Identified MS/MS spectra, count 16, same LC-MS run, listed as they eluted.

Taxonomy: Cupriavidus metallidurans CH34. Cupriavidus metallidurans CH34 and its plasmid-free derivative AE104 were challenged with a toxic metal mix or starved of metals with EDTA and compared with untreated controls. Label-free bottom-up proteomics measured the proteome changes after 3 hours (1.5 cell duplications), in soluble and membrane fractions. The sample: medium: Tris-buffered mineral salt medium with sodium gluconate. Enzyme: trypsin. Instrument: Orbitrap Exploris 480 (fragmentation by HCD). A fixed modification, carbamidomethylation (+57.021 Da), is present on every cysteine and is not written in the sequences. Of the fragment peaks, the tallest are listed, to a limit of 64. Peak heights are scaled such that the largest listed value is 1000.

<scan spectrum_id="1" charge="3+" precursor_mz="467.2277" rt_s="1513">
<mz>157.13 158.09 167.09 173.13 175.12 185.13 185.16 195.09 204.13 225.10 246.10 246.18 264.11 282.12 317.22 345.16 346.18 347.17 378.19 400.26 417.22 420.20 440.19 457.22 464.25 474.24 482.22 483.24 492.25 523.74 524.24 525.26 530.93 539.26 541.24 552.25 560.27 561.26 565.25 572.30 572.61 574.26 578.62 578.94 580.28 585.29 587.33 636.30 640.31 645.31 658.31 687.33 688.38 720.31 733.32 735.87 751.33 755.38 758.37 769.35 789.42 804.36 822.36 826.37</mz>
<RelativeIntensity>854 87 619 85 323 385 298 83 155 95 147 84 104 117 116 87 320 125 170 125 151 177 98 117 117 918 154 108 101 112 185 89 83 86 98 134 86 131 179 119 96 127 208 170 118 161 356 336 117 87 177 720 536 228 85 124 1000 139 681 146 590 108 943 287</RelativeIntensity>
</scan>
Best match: HPQGPQPPVDGDR
Posterior probability: 0.90
PTMs: none | Molecular formula: C59H90N20O20 | Calculated monoisotopic mass: 1398.6640 Da | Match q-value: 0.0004 | Protein match: LUD domain-containing protein (Rmet_2448, Q1LKK1)
Explained peaks: 158.09: y1-NH3 | 175.12: y1 | 345.16: b3-H2O | 347.17: y3 | 378.19: y7 2+ | 420.20: b4 | 561.26: y5 | 640.31: y6-H2O | 645.31: b6 | 658.31: y6 | 755.38: y7

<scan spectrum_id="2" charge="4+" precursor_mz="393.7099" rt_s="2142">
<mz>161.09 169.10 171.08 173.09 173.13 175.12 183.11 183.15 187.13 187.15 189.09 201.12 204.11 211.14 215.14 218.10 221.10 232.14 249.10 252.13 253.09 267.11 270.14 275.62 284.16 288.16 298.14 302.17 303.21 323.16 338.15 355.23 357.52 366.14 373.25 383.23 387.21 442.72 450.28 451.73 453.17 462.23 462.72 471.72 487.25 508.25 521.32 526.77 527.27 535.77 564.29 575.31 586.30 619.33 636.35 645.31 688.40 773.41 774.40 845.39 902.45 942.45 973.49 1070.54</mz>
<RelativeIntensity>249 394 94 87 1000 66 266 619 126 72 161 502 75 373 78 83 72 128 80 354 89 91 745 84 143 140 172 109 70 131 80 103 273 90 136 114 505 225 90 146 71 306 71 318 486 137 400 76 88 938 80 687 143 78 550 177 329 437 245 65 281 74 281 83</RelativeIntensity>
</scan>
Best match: VTSLTPAEHDAFRK
Posterior probability: 0.99
PTMs: none | Molecular formula: C69H110N20O22 | Calculated monoisotopic mass: 1570.8104 Da | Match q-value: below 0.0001 | Protein match: TRAP dicarboxylate transporter, DctP subunit (Rmet_1150, Q1LP90)
Explained peaks: 161.09: int TS-CO | 169.10: int PA | 171.08: int TS-H2O | 173.13: a2 | 183.11: b2-H2O | 187.15: int LT-CO | 189.09: int TS | 201.12: b2 | 215.14: int LT | 249.10: int EH-H2O | 253.09: int HD | 267.11: int EH | 270.14: b3-H2O | 284.16: int TSL-H2O | 288.16: b3 | 298.14: int PAE | 302.17: int TSL | 303.21: y2 | 338.15: int AEH | 357.52: y9 3+ | 383.23: b4-H2O | 387.21: y6 2+ | 442.72: y7-H2O 2+ | 450.28: y3 | 451.73: y7 2+ | 453.17: int AEHD | 487.25: y8 2+ | 521.32: y4 | 526.77: y9-H2O 2+ | 527.27: y9-H2O 2+ isotope | 535.77: y9 2+ | 586.30: y10 2+ | 636.35: y5 | 773.41: y6 | 902.45: y7 | 973.49: y8 | 1070.54: y9

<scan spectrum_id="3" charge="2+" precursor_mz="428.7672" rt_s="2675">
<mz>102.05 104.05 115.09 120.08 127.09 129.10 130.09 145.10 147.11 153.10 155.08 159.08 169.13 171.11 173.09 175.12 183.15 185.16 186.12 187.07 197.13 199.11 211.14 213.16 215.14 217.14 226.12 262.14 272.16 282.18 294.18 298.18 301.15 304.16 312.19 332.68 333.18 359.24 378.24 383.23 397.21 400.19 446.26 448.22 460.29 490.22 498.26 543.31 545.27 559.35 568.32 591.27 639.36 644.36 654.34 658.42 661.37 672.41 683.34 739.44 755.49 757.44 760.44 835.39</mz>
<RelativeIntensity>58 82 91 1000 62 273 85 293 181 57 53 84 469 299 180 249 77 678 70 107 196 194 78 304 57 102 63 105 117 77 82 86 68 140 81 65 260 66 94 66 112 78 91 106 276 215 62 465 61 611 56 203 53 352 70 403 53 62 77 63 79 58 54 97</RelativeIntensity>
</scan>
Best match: TPVVTLAR
Posterior probability: 0.99
PTMs: none | Molecular formula: C38H69N11O11 | Calculated monoisotopic mass: 855.5178 Da | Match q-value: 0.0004 | Protein match: Transcriptional regulator, AsnC family (Rmet_5648, Q1LBG9)
Explained peaks: 171.11: a2 | 175.12: y1 | 199.11: b2 | 298.18: b3 | 359.24: y3 | 378.24: y7 2+ | 460.29: y4 | 559.35: y5 | 658.42: y6
Likely co-fragmented peptide: VLTPLADK (2+, m/z 428.76): 147.11: y1 | 213.16: b2 | 262.14: y2 | 333.18: y3 | 446.26: y4 | 543.31: y5 | 644.36: y6 | 757.44: y7

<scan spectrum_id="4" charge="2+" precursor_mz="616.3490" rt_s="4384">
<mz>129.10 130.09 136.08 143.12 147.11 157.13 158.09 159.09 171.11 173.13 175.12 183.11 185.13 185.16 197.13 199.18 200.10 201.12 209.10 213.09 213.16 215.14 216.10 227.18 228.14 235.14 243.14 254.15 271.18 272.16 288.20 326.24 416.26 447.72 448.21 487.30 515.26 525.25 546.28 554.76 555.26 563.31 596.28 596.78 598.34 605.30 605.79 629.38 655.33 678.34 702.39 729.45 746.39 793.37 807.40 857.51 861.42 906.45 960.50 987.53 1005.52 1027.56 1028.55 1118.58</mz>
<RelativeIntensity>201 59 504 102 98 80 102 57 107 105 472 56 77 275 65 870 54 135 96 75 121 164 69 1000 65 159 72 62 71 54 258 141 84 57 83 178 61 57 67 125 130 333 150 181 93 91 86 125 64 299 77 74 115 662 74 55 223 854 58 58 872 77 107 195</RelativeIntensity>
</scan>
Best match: ILVIDDSSTIR
Posterior probability: 0.99
PTMs: none | Molecular formula: C53H94N14O19 | Calculated monoisotopic mass: 1230.6820 Da | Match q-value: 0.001 | Protein match: Type IV pilus response regulator PilG (pilG, Q1LQM1)
Explained peaks: 158.09: y1-NH3 | 175.12: y1 | 185.16: int LV-CO | 197.13: int TI-H2O | 199.18: a2 | 213.16: int LV | 215.14: int TI | 227.18: b2 | 271.18: y2-NH3 | 288.20: y2 | 326.24: b3 | 563.31: y5 | 678.34: y6 | 793.37: y7 | 906.45: y8 | 1005.52: y9

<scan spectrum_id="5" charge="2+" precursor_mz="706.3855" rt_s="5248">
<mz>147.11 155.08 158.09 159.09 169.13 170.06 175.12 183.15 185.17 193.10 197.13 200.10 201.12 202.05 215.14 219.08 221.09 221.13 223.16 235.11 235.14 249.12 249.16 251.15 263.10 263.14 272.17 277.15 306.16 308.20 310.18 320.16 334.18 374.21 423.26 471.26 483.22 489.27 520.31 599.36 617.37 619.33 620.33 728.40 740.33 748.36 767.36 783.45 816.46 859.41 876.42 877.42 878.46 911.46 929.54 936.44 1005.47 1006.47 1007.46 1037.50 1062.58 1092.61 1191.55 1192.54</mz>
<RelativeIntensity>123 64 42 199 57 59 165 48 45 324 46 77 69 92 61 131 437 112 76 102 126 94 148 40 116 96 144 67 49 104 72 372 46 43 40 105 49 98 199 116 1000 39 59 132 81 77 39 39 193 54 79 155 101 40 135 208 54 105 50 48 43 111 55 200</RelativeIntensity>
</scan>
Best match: GYVYIAQPPLYK
Posterior probability: 0.99
PTMs: none | Molecular formula: C70H102N14O17 | Calculated monoisotopic mass: 1410.7547 Da | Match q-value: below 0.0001 | Protein match: DNA gyrase subunit B (gyrB, Q1LSI7)
Explained peaks: 147.11: y1 | 193.10: a2 | 200.10: int AQ | 221.09: b2 | 235.14: int YV-CO | 249.16: int YI-CO | 263.14: int YV | 277.15: int YI | 308.20: int PPL | 310.18: y2 | 320.16: b3 | 374.21: int PLY | 423.26: y3 | 471.26: int PPLY | 483.22: b4 | 520.31: y4 | 617.37: y5 | 728.40: y6-NH3 | 816.46: y7 | 929.54: y8 | 1092.61: y9
Likely co-fragmented peptide: AM(+15.99)WEQELAEMR (2+, m/z 705.31): 175.12: y1 | 219.08: b2 | 748.36: y6 | 876.42: y7 | 1005.47: y8 | 1191.55: y9

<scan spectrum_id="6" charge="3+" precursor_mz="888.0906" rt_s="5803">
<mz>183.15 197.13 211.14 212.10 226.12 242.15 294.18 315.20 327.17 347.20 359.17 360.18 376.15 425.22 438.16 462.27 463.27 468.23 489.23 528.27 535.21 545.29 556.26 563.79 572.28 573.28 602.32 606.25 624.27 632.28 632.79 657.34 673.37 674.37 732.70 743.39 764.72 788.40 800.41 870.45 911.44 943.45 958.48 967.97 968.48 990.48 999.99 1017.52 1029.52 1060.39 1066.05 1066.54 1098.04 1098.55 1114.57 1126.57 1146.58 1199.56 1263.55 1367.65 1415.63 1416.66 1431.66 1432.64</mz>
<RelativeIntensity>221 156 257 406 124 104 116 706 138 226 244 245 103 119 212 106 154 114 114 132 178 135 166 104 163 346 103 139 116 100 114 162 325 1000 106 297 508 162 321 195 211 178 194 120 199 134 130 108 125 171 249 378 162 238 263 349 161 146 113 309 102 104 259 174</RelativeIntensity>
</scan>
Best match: YDPLIQQMGGKPAPACGWAM(+15.99)GIER
Posterior probability: 0.90
PTMs: oxidation on M20 | Molecular formula: C116H180N32O34S3 | Calculated monoisotopic mass: 2661.2502 Da | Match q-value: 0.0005 | Protein match: Histidine--tRNA ligase (hisS, Q1LLJ2)
Explained peaks: 376.15: b3 | 468.23: y8 2+ | 489.23: b4 | 602.32: b5 | 632.28: y11 2+ | 1199.56: y11-CH4SO | 1263.55: y11 | 1367.65: y13-CH4SO | 1431.66: y13

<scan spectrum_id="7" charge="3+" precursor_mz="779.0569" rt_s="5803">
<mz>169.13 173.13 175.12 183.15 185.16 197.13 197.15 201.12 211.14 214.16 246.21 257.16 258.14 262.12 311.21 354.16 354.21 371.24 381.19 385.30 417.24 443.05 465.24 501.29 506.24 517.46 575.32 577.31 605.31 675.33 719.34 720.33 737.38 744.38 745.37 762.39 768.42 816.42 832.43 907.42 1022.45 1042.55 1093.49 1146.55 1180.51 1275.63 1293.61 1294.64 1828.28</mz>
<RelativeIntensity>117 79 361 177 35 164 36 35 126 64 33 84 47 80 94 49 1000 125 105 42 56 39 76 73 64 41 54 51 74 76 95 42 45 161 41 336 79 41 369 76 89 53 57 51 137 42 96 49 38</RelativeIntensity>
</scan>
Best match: KM(+15.99)LADSGLPIISADTMEEAAQK
Posterior probability: 0.90
PTMs: oxidation on M2 | Molecular formula: C98H167N25O36S2 | Calculated monoisotopic mass: 2334.1447 Da | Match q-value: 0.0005 | Protein match: Succinate--CoA ligase [ADP-forming] subunit beta (sucC, Q1LR71)
Explained peaks: 257.16: y2-H2O | 258.14: y2-NH3 | 417.24: y4 | 465.24: b9 2+ | 675.33: y6 | 719.34: b7 | 768.42: b8-CH4SO | 832.43: b8 | 907.42: y8 | 1022.45: y9 | 1042.55: b10 | 1093.49: y10 | 1180.51: y11 | 1293.61: y12

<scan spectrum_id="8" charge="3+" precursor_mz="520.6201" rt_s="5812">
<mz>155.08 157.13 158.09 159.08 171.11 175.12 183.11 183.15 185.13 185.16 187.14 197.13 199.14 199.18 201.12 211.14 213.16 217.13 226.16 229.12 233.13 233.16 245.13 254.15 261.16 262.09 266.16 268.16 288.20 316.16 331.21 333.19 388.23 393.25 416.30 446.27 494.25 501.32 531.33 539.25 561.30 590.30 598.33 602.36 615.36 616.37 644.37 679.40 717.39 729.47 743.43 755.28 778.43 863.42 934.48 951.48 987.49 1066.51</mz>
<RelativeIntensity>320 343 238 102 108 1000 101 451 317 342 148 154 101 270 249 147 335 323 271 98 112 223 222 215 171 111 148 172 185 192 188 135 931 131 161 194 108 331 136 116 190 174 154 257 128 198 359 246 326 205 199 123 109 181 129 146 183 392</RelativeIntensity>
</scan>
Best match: IGPLLDSFDADKLR
Posterior probability: 0.99
PTMs: none | Molecular formula: C70H114N18O22 | Calculated monoisotopic mass: 1558.8355 Da | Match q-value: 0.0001 | Protein match: Flavoprotein oxidoreductase (Rmet_5009, Q1LDA5)
Explained peaks: 158.09: y1-NH3 | 171.11: b2 | 175.12: y1 | 268.16: b3 | 288.20: y2 | 416.30: y3 | 531.33: y4 | 590.30: y10 2+ | 602.36: y5 | 717.39: y6 | 934.48: y8-NH3 | 951.48: y8 | 1066.51: y9

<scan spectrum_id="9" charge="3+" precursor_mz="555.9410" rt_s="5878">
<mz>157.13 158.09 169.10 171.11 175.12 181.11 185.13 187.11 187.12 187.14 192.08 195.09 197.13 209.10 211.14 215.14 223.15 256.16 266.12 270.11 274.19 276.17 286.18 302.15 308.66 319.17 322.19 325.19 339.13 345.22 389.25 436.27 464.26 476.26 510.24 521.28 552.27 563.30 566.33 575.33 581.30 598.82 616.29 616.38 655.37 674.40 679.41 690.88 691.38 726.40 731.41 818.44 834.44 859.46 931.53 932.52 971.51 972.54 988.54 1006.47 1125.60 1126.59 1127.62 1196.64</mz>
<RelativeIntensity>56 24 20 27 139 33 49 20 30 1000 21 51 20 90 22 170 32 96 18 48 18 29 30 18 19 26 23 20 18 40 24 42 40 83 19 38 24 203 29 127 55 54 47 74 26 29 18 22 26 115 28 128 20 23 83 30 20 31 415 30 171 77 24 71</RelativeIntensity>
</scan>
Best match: FGISGTPGDCVVMAVR
Posterior probability: 0.90
PTMs: only the fixed ones | Molecular formula: C71H116N20O22S2 | Calculated monoisotopic mass: 1664.8014 Da | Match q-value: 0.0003 | Protein match: 5'-nucleotidase SurE (surE, Q1LG39)
Explained peaks: 158.09: y1-NH3 | 175.12: y1 | 274.19: y2 | 345.22: y3 | 476.26: y4 | 552.27: y10 2+ | 575.33: y5 | 674.40: y6 | 1006.47: y9
Likely co-fragmented peptide: TLAAIAHGLSDNLITR (3+, m/z 555.98): 215.14: b2 | 276.17: y2 | 389.25: y3 | 818.44: y7 | 931.53: y8 | 988.54: y9 | 1125.60: y10 | 1196.64: y11

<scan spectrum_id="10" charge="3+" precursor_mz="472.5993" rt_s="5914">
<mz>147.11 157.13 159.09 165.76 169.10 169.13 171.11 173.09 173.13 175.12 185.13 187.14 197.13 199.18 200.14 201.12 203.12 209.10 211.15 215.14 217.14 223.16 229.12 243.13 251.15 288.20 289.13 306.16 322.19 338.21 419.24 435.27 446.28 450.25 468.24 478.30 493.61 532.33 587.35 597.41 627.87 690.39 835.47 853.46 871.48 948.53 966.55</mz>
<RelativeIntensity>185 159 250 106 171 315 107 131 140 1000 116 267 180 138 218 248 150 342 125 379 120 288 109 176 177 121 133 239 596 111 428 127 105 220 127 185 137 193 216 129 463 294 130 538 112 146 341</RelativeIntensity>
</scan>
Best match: GALAHIYGTLLMR
Posterior probability: 0.99
PTMs: none | Molecular formula: C64H106N18O16S | Calculated monoisotopic mass: 1414.7755 Da | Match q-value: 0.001 | Protein match: Tetratricopeptide repeat protein (Rmet_3487, Q1LHL7)
Explained peaks: 175.12: y1 | 289.13: y2-NH3 | 306.16: y2 | 322.19: int LAH | 419.24: y3 | 435.27: int LAHI | 450.25: b5 | 532.33: y4 | 690.39: y6 | 853.46: y7 | 948.53: y8-H2O | 966.55: y8

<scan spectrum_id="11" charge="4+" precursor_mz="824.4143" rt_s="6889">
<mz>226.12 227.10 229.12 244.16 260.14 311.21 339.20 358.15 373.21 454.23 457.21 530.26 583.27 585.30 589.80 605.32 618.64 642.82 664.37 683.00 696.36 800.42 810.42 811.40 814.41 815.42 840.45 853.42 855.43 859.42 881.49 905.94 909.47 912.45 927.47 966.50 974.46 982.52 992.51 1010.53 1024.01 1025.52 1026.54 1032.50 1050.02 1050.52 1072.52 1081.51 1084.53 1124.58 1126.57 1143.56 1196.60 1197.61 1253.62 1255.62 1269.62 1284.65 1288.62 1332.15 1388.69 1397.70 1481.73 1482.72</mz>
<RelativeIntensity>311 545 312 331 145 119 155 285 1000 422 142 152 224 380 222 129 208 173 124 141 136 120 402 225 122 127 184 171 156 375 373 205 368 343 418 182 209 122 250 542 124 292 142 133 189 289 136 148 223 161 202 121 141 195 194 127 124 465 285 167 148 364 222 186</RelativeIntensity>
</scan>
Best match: AEEVRPQVTWGTSPEMVISIEDRVPDPEK
Posterior probability: 0.99
PTMs: none | Molecular formula: C143H228N38O49S | Calculated monoisotopic mass: 3293.6238 Da | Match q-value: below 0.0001 | Protein match: 3-isopropylmalate dehydratase large subunit (leuC, Q1LKH4)
Explained peaks: 373.21: y3 | 457.21: int PEMV | 585.30: b5 | 589.80: b10-H2O 2+ | 618.64: y16 3+ | 642.82: y11 2+ | 810.42: b7 | 814.41: y14 2+ | 840.45: y7 | 909.47: b8 | 927.47: y16 2+ | 992.51: b9-H2O | 1010.53: b9 | 1050.02: y19 2+ | 1050.52: y19 2+ isotope | 1084.53: y9 | 1196.60: b10 | 1197.61: y10 | 1253.62: b11 | 1284.65: y11 | 1397.70: y12

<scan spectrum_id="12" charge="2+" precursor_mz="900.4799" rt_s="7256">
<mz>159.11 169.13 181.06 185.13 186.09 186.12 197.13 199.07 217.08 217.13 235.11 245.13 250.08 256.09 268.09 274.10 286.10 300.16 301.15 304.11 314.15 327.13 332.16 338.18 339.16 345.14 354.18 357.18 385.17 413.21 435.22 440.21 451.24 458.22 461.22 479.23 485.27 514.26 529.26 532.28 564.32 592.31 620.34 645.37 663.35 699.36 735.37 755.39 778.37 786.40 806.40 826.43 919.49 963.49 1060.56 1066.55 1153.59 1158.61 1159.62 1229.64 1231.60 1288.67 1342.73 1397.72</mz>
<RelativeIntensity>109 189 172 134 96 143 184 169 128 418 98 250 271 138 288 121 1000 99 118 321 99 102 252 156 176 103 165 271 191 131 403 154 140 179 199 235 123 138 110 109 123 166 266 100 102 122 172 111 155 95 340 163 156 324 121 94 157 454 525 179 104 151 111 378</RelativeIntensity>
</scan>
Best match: ANNLVEVEEIVQISSR
Posterior probability: 0.90
PTMs: none | Molecular formula: C76H130N22O28 | Calculated monoisotopic mass: 1798.9425 Da | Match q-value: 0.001 | Protein match: ATP phosphoribosyltransferase (hisG, Q1LIA5)
Explained peaks: 186.09: b2 | 245.13: y2-NH3 | 332.16: y3-NH3 | 413.21: b4 | 1060.56: y9 | 1159.62: y10 | 1288.67: y11

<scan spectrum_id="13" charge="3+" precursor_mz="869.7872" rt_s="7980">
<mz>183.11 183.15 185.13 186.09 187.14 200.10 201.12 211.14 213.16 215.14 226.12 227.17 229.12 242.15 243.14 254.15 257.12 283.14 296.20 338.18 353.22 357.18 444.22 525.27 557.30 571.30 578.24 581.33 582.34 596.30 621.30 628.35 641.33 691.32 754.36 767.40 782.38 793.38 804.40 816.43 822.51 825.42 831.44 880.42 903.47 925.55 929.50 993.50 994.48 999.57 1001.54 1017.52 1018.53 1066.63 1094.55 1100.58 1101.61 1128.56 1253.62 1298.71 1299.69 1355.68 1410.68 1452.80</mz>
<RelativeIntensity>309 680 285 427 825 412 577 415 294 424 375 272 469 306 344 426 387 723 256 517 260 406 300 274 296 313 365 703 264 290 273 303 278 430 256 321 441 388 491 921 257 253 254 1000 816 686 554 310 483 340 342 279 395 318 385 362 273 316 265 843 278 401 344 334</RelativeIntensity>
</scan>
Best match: LKPGVVLDPFMGTGTTLSTALEM(+15.99)GR
Posterior probability: 0.90
PTMs: oxidation on M23 | Molecular formula: C114H191N29O36S2 | Calculated monoisotopic mass: 2606.3448 Da | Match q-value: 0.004 | Protein match: Methyltransferase (Rmet_2670, Q1LJY3)
Explained peaks: 444.22: y4-CH4SO | 557.30: y5-CH4SO | 621.30: y5 | 793.38: y7 | 822.51: b8 | 880.42: y8 | 929.50: y9-CH4SO | 993.50: y9 | 1066.63: b10 | 1094.55: y10 | 1410.68: y14

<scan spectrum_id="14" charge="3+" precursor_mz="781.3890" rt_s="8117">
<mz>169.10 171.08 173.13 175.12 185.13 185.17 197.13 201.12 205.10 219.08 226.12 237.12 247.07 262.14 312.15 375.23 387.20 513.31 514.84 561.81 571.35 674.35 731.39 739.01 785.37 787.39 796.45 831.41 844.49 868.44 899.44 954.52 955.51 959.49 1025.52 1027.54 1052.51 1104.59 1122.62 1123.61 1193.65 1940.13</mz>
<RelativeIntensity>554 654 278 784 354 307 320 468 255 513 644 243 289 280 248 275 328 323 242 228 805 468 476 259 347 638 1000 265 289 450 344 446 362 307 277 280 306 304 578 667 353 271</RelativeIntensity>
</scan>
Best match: DMGEGGWFGIVAPAGTPQPVIDK
Posterior probability: 0.90
PTMs: none | Molecular formula: C106H160N26O32S | Calculated monoisotopic mass: 2341.1413 Da | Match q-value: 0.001 | Protein match: Extra-cytoplasmic Solute Receptor (bug, Q1LHJ6)
Explained peaks: 219.08: a2 | 226.12: int PAG | 247.07: b2 | 262.14: y2 | 375.23: y3 | 561.81: y11 2+ | 571.35: y5 | 796.45: y7 | 954.52: y9 | 955.51: y19 2+ | 1104.59: y11-H2O | 1122.62: y11 | 1193.65: y12

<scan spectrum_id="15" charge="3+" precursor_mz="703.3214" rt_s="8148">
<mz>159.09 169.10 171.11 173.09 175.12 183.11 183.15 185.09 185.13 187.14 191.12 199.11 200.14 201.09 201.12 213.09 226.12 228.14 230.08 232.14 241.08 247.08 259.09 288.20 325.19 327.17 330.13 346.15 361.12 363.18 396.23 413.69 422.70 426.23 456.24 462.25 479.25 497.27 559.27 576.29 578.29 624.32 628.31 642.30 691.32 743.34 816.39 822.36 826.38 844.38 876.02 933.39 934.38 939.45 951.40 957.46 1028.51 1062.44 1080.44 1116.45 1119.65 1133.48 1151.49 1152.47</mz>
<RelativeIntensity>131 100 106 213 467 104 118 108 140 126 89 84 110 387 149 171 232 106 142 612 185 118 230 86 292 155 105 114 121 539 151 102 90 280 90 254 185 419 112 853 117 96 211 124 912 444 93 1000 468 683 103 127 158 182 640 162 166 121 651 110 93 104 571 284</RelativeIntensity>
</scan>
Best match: TPQVAMDTLAEEMDNVMGR
Posterior probability: 0.98
PTMs: none | Molecular formula: C85H142N24O32S3 | Calculated monoisotopic mass: 2106.9384 Da | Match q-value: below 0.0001 | Protein match: ABC-type sugar transporter, periplasmic component, probable sugar binding (Rmet_2229, Q1LL68)
Explained peaks: 171.11: a2 | 173.09: int AE-CO | 175.12: y1 | 185.13: int LA | 199.11: b2 | 200.14: int QV-CO | 201.09: int AE | 226.12: int PQ | 228.14: int QV | 230.08: int DN | 232.14: y2 | 241.08: int EE-H2O | 247.08: int MD | 259.09: int EE | 325.19: int PQV | 327.17: b3 | 330.13: int AEE | 346.15: y3-NH3 | 361.12: int MDN | 363.18: y3 | 396.23: int PQVA | 426.23: b4 | 462.25: y4 | 497.27: b5 | 559.27: y5-NH3 | 576.29: y5 | 628.31: b6 | 691.32: y6 | 743.34: b7 | 816.39: a8 | 822.36: y7 | 826.38: b8-H2O | 844.38: b8 | 933.39: y8-H2O | 939.45: b9-H2O | 951.40: y8 | 957.46: b9 | 1028.51: b10 | 1062.44: y9-H2O | 1080.44: y9 | 1151.49: y10

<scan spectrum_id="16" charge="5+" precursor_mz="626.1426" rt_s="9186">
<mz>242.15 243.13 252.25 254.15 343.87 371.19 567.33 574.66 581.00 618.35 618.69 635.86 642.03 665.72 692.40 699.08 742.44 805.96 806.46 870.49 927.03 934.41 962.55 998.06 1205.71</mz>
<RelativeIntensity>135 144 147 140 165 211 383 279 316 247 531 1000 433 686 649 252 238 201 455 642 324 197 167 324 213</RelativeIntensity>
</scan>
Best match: EGIFAGGSSGAVVAAIEQVLHATPVSHRPLR
Posterior probability: 0.90
PTMs: none | Molecular formula: C138H224N42O41 | Calculated monoisotopic mass: 3125.6734 Da | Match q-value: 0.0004 | Protein match: N-(2-amino-2-carboxyethyl)-L-glutamate synthase (sbnA, Q44004)
Explained peaks: 242.15: int VAA | 243.13: int IE | 371.19: int IEQ | 567.33: y10 2+ | 618.35: y16 3+ | 618.69: y16 3+ isotope | 635.86: y11 2+ | 642.03: y17 3+ | 665.72: y18 3+ | 692.40: y12 2+ | 805.96: y14 2+ | 870.49: y15 2+ | 927.03: y16 2+ | 962.55: y17 2+ | 998.06: y18 2+